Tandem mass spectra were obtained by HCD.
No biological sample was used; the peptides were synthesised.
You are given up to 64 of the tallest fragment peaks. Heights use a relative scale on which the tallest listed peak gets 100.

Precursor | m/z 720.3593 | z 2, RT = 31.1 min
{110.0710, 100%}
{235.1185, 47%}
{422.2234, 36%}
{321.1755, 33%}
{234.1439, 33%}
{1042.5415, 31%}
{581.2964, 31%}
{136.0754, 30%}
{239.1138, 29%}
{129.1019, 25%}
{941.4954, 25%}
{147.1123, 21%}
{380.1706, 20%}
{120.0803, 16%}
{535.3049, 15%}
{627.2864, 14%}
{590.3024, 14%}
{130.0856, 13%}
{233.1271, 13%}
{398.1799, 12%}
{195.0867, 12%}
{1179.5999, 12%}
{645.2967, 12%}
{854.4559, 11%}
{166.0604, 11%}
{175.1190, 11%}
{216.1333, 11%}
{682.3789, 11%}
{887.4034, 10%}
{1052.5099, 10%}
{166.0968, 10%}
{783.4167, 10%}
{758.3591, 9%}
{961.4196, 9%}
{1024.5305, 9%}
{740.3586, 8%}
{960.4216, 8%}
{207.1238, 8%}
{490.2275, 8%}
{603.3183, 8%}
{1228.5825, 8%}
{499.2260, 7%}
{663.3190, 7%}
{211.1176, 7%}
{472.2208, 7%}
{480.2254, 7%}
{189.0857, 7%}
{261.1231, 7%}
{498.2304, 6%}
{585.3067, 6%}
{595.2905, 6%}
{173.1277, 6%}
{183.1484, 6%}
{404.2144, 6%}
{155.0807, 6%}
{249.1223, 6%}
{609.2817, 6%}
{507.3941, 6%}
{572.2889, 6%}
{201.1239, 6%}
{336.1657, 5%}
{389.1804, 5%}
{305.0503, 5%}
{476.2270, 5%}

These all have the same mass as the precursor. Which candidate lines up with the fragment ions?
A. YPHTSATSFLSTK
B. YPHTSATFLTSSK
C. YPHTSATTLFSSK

The answer is B. Matched ions (b and y): 12 for A, 16 for B and 14 for C.

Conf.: 99%
Fragment assignments: imm(H) at 110.07, internal-PH at 235.12, y4+ at 422.22, y3+ at 321.18, y2+ at 234.14, y10+ at 1042.54, y11-H2O++ at 581.30, imm(Y) at 136.08, internal-HT at 239.11, y1-H2O+ at 129.10, y9+ at 941.50, y1+ at 147.11, b3-H2O+ at 380.17, imm(F) at 120.08, y5+ at 535.30, y11++ at 590.30, y1-NH3+ at 130.09, a2+ at 233.13, b3+ at 398.18, y11+ at 1179.60, y8+ at 854.46, y2-H2O+ at 216.13, y6+ at 682.38, b8-H2O+ at 887.40, y7+ at 783.42, b7+ at 758.36, y10-H2O+ at 1024.53, internal-PH-CO at 207.12, b4+ at 499.23, internal-HT-CO at 211.12, internal-TS at 189.09, b2+ at 261.12, y4-H2O+ at 404.21, internal-TF at 249.12, internal-PHT at 336.17